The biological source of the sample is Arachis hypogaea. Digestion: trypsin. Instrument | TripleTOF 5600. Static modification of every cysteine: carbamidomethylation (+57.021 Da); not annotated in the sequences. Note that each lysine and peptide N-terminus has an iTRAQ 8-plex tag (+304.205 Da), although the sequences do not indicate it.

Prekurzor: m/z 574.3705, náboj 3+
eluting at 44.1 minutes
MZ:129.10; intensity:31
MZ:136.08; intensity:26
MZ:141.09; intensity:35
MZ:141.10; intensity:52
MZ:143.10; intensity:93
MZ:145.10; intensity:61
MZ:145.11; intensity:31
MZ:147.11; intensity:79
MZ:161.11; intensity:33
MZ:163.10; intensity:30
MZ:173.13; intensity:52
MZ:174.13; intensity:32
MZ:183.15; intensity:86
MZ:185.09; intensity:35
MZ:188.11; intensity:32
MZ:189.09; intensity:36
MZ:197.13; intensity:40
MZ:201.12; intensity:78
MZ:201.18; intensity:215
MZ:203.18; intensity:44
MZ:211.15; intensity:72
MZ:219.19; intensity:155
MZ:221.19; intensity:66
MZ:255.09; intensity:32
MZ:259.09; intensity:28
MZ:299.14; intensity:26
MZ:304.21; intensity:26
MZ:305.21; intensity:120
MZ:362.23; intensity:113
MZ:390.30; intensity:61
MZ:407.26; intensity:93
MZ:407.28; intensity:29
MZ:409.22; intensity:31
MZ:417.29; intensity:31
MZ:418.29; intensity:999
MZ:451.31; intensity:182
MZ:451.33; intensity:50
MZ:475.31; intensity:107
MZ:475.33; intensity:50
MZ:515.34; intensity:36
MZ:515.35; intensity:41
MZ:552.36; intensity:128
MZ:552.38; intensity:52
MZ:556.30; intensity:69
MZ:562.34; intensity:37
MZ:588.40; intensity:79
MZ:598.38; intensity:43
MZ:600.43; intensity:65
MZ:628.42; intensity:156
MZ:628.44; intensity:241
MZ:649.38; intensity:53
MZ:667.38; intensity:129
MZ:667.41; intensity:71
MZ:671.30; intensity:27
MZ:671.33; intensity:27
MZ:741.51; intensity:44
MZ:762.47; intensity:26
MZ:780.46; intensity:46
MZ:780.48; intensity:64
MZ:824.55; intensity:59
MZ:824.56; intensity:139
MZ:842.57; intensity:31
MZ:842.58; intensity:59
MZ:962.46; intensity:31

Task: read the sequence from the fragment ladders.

Taking the precursor at m/z 574.3705 with its charge of 3+, we get a neutral mass of 1720.090 Da.

Reading the y ions from the C-terminus, with water plus a proton (19.018) as the start:
y1 451.31: +432.29 = K(+304.21)
y2 552.36: +101.05 = T
y3 667.38: +115.02 = D
y4 780.48: +113.10 = L/I
Step from the final y ion to the whole peptide (MH+): 940.62 = an unread stretch

Starting from a proton (1.007), the b series reads from the N-terminus:
b1 418.29: +417.28 = L/I with the terminal +304.21
b2 515.35: +97.06 = P
b3 628.44: +113.09 = L/I
b4 741.51: +113.07 = L/I
b5 842.57: +101.06 = T

Joining the ladders at b 842.57 and y 780.48: 99.05 = V

The peptide assignment is LPLITVLDTK, for which the calculated mass is 1720.096 Da. Caveat: nothing in these steps tells L from I.

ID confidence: very high, 99%
Peak identities: b1 at 418.29; b3 at 628.44; y1 at 451.31; b5-H2O at 824.56; y3 at 667.38; y2 at 552.36; tag ion at 305.21; a3 at 600.43; y4 at 780.48; a1 at 390.30; y3-H2O at 649.38; b4 at 741.51; b2 at 515.35; b5 at 842.57; y4-H2O at 762.47